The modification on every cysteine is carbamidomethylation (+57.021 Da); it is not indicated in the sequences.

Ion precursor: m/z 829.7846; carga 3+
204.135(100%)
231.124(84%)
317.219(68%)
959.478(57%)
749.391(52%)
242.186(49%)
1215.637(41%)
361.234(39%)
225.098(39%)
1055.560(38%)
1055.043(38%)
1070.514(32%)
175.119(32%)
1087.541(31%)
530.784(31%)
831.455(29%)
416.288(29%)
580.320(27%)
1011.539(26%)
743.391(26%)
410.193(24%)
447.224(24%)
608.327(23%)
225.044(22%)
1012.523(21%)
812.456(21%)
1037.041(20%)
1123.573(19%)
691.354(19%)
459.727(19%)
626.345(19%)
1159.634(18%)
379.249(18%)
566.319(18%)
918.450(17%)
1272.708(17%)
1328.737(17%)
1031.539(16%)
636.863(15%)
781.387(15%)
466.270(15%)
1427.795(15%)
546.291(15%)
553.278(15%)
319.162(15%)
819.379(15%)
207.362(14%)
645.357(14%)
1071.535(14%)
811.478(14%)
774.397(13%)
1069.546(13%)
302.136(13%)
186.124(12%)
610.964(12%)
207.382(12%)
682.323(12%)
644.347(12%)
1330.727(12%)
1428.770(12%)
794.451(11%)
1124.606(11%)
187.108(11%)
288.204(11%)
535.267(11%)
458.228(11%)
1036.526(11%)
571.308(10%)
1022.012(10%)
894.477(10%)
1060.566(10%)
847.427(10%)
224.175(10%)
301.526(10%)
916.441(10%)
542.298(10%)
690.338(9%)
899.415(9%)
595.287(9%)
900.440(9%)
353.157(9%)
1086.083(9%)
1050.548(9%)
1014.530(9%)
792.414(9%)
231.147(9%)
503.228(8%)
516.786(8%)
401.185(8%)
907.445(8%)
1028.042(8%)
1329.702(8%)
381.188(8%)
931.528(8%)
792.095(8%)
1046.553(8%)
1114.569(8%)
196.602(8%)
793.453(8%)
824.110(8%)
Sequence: LKHSGASLHEVIKQGQENDVIGK, probability 99%
Modifications: none; Formula: C107H179N33O35; Bonds covered: 17 of 22; Species: Streptomyces peucetius; Order taken from the database: G5-L8, N18-D19, G22-K23
What each peak is: 186.124 y2-18, 187.108 y2-17, 204.135 y2, 224.175 b2-18, 225.098 int HS, 242.186 b2, 317.219 y3, 353.157 int HSGA, 361.234 b3-18, 379.249 b3, 416.288 y4, 466.270 b4, 530.784 b10(2+), 535.267 y10-18(2+), 571.308 b11-18(2+), 580.320 b11(2+), 608.327 y11(2+), 636.863 b12(2+), 645.357 y6, 749.391 y21(3+), 774.397 y7, 792.095 y22(3+), 793.453 b15(2+), 794.451 b8, 824.110 precursor-17(3+), 931.528 b9, 959.478 y9, 1011.539 y19(2+), 1036.526 b19(2+), 1046.553 y20-17(2+), 1055.043 y20(2+), 1060.566 b10, 1069.546 y10-18, 1070.514 y10-17, 1086.083 b20(2+), 1087.541 y10, 1114.569 y21-18(2+), 1123.573 y21(2+), 1159.634 b11, 1215.637 y11, 1272.708 b12, 1328.737 y12, 1427.795 y13

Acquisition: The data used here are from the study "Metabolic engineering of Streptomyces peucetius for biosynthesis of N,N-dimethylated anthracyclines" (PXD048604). Biological source: Streptomyces peucetius subsp. caesius. The peptides result from digestion with trypsin. Setup: Q Exactive HF, HCD.